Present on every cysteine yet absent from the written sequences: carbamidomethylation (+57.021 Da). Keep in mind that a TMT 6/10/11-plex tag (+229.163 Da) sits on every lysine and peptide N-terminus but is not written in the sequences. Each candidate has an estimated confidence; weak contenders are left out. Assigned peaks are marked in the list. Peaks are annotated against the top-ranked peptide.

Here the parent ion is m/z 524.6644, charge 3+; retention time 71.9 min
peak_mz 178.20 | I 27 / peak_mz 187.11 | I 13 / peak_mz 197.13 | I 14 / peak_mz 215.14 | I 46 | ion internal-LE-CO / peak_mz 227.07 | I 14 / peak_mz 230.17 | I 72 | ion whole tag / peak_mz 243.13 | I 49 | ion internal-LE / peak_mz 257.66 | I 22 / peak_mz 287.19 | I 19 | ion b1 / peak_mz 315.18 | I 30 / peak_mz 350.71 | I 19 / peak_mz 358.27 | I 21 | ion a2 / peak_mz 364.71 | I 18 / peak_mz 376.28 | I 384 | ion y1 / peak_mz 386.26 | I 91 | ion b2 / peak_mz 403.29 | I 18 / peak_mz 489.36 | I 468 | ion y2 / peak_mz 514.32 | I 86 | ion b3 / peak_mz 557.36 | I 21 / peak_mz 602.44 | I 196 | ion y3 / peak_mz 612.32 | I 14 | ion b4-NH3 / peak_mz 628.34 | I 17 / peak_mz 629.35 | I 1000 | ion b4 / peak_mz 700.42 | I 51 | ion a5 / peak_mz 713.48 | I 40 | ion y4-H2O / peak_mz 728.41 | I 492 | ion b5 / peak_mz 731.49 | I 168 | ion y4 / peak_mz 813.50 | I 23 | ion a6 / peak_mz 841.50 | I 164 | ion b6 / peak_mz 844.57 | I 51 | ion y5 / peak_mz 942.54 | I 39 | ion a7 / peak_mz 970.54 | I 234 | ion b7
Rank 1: GVQDVLEILK
Estimated confidence: high
Elemental formula: C66[13C]8H128N14[15N]2O20
Monoisotopic mass: 1570.9700 Da
Precursor mass error: +0.9 ppm
Share of listed intensity explained: 95%
Bonds covered: 9 of 9
Measured neutral mass: 1570.971 Da
Order taken from the database: none

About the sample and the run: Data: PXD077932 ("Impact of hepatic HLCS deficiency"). The biological material was derived from Mus musculus. The sample: run type: fraction series; material: liver; genotype: Hlcs floxed; time: 24 h fasted; tmt mix: eGFP-injected control and iCre-injected Hlcs liver knockout; fraction: 10. Enzyme used for proteolysis: trypsin. Instrument: Orbitrap Fusion Lumos (fragmentation by HCD).